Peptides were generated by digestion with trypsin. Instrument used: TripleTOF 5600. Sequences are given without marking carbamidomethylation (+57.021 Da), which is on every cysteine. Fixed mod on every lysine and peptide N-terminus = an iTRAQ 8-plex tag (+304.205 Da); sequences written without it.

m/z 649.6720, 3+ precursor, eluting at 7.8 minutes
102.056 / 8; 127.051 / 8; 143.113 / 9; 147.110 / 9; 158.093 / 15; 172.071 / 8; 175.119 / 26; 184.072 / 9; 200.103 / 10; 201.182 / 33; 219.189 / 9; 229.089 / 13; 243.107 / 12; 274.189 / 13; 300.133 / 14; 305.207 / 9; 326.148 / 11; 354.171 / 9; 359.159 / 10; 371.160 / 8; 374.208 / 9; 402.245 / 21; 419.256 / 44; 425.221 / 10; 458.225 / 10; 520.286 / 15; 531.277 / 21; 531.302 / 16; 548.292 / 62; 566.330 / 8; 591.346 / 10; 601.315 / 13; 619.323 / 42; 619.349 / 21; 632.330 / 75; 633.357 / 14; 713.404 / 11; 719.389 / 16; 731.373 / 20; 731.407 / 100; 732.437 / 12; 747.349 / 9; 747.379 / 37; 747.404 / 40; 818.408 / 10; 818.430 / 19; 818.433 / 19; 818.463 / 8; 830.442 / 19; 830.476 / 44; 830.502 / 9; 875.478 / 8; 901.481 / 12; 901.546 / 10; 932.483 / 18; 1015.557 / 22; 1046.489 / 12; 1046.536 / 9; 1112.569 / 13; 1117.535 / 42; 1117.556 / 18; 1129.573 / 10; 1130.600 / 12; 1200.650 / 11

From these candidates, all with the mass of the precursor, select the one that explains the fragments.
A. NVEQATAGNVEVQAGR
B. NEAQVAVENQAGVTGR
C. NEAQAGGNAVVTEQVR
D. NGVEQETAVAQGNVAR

Selected: C, NEAQAGGNAVVTEQVR.

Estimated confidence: high
Peak labels: immonium E at 102.056; y1-NH3+ at 158.093; internal GN at 172.071; y1+ at 175.119; internal AQ at 200.103; y2+ at 274.189; internal AGGN at 300.133; internal TEQ at 359.159; y3+ at 402.245; b1+ at 419.256; internal VTEQ at 458.225; b2-NH3+ at 531.277; b2+ at 548.292; a3+ at 591.346; b3-H2O+ at 601.315; y5+ at 632.330; y6-H2O+ at 713.404; y6+ at 731.407; b4+ at 747.404; b5+ at 818.430; y7+ at 830.476; b7+ at 932.483; y9+ at 1015.557; b8+ at 1046.536; y11-NH3+ at 1112.569; b9+ at 1117.556; y12+ at 1200.650